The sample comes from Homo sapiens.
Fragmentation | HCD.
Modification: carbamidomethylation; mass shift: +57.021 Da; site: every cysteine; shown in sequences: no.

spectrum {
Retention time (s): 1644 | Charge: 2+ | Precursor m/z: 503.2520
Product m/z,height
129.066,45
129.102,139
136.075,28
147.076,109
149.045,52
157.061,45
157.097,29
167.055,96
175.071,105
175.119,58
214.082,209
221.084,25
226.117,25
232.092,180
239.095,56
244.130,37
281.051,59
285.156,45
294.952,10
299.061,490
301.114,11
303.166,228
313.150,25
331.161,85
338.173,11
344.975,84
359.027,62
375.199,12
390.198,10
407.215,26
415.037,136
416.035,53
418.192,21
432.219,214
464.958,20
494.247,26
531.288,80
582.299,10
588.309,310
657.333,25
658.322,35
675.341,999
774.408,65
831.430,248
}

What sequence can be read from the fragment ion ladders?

Precursor (2+) at m/z 503.2520: neutral mass 1004.489 Da.

y series, reading in from the C-terminus, initial value water plus a proton (19.018):
y1 175.119: +156.101 = R
y3 375.199: +200.080 = perhaps A + E (order unknown)
y4 432.219: +57.020 = G
y5 531.288: +99.069 = V
y6 588.309: +57.021 = G
y7 675.341: +87.032 = S
y8 774.408: +99.067 = V
y9 831.430: +57.022 = G
Last y ion to MH+: 174.07 = maybe S + S

b ions in order from the N-terminus, measured from a proton (1.007):
b2 175.071: +174.064 = maybe S + S
b3 232.092: +57.021 = G
b4 331.161: +99.069 = V
b5 418.192: +87.031 = S

So far the sequence reads [174.064]GVSGVG[200.080]R, with masses in place of the unread parts.

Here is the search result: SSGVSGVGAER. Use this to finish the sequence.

174.064: SS, 174.064 by calculation
200.080: AE, 200.080 by calculation
Calculated mass 1004.489 Da; observed 1004.489 Da.

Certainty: almost certain, 99%
Annotation: 175.119 = y1+, 375.199 = y3+, 432.219 = y4+, 531.288 = y5+, 588.309 = y6+, 675.341 = y7+, 338.173 = y7++, 774.408 = y8+, 831.430 = y9+, 175.071 = b2+, 232.092 = b3+, 331.161 = b4+, 418.192 = b5+, 657.333 = y7-H2O+, 407.215 = y9-H2O++, 157.061 = b2-H2O+, 214.082 = b3-H2O+, 313.150 = b4-H2O+, 147.076 = a2+, 303.166 = a4+, 390.198 = a5+, 494.247 = precursor-H2O++, 129.066 = int. GA, 129.102 = int. GV-CO, 157.097 = int. GV, 226.117 = int. SGV-H2O, 244.130 = int. SGV, 285.156 = int. GVGA